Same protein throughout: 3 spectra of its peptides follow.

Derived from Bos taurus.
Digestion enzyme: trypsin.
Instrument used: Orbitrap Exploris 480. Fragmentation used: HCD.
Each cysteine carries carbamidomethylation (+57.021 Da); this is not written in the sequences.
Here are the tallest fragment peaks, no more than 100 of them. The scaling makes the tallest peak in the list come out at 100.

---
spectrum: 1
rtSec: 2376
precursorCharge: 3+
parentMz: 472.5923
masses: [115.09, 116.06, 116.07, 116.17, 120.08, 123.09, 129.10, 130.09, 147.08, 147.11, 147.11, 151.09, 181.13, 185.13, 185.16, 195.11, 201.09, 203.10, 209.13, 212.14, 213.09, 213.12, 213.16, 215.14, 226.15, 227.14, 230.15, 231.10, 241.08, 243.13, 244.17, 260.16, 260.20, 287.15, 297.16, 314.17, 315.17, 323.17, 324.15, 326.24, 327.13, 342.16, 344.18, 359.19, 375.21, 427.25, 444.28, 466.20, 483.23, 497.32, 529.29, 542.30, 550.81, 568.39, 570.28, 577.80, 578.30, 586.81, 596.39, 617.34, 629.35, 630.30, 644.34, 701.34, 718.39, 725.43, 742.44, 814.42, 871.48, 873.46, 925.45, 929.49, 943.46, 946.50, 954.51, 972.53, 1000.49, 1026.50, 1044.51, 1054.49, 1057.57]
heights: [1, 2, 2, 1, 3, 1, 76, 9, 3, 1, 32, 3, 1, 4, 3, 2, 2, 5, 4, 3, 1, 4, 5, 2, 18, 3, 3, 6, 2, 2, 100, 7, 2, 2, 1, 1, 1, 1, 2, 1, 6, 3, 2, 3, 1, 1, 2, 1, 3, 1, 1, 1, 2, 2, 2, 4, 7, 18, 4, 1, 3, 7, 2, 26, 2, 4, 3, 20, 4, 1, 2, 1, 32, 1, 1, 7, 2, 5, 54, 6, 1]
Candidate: KTEIAFRPNDPK
Probability correct: 99%
Explained peaks: 120.08: immonium F | 129.10: y1-H2O | 130.09: y1-NH3 | 147.11: y1 | 212.14: b2-H2O | 213.12: b2-NH3 | 226.15: y2-H2O | 227.14: y2-NH3 | 230.15: b2 | 244.17: y2 | 314.17: internal EIA | 327.13: internal PND | 342.16: b3-NH3 | 344.18: internal TEI | 359.19: b3 | 375.21: internal AFR | 483.23: internal RPND | 529.29: b9²⁺ | 570.28: y5 | 577.80: b10-H2O²⁺ | 578.30: b10-NH3²⁺ | 586.81: b10²⁺ | 644.34: y11²⁺ | 873.46: y7 | 1057.57: b9

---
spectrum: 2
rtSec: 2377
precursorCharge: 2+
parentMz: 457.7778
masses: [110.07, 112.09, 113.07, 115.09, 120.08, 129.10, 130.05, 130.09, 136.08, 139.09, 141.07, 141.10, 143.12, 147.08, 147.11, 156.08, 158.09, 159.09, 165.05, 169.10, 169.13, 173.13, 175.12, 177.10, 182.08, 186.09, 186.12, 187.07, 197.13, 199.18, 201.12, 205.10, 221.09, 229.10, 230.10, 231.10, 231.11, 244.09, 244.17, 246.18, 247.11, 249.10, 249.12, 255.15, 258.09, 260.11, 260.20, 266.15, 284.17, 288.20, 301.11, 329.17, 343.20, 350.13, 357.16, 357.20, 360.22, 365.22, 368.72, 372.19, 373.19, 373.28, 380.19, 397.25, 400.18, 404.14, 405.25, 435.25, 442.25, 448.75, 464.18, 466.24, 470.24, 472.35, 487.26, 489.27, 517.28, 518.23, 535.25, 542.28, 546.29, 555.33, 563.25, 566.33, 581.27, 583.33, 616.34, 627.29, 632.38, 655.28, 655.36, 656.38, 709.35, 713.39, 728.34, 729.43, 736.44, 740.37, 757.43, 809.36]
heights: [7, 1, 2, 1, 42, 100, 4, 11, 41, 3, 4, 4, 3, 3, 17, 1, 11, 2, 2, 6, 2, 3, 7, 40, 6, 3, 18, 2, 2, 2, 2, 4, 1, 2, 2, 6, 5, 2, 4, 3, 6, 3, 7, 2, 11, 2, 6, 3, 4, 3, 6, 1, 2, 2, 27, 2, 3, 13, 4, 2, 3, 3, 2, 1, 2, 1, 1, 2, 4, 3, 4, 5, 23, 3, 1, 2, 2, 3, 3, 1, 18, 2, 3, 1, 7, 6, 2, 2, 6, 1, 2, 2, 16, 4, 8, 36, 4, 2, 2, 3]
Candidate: GKPCVIIK
Probability correct: 99%
Explained peaks: 129.10: y1-H2O | 130.09: y1-NH3 | 147.11: y1 | 169.10: b2-NH3 | 186.12: b2 | 260.20: y2 | 266.15: b3-NH3 | 365.22: y6²⁺ | 373.28: y3 | 472.35: y4 | 542.28: b5 | 632.38: y5 | 655.36: b6 | 729.43: y6

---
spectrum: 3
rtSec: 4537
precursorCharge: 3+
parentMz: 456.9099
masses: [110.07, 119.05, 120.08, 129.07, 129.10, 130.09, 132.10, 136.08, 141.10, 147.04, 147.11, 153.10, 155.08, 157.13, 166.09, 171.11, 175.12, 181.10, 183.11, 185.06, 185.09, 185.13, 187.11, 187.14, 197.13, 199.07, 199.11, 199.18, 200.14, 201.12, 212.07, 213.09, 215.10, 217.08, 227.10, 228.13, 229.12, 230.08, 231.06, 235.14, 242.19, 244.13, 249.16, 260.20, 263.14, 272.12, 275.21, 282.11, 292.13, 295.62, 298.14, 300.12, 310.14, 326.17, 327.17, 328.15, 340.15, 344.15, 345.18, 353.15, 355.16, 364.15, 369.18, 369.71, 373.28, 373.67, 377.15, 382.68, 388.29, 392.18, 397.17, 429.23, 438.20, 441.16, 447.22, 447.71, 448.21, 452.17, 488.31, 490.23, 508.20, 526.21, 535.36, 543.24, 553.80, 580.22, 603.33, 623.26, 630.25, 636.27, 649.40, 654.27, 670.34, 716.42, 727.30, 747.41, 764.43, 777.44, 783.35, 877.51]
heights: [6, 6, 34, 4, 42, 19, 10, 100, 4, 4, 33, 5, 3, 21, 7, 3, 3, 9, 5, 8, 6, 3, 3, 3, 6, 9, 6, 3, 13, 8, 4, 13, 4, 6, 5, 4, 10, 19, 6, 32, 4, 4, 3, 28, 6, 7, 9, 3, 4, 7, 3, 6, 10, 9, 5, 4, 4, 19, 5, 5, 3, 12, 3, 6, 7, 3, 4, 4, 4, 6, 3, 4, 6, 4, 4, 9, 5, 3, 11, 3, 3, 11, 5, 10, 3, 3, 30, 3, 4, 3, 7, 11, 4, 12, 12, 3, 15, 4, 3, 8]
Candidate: YVDNIDNFLKK
Probability correct: 99%
Explained peaks: 120.08: immonium F | 129.10: y1-H2O | 130.09: y1-NH3 | 136.08: immonium Y | 147.11: y1 | 235.14: a2 | 263.14: b2 | 275.21: y2 | 377.15: internal DNF | 388.29: y3 | 490.23: internal IDNF | 535.36: y4 | 553.80: y9²⁺ | 603.33: y10²⁺ | 649.40: y5 | 747.41: y6-NH3 | 764.43: y6 | 877.51: y7

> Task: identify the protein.
Sodium/potassium-transporting ATPase subunit beta (ATP1B1, G3MWR4).

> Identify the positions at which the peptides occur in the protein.
KTEIAFRPNDPK (85-96), YVDNIDNFLKK (101-111), GKPCVIIK (172-179).

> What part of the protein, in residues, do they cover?
A total of 31 of 303 residues (10%).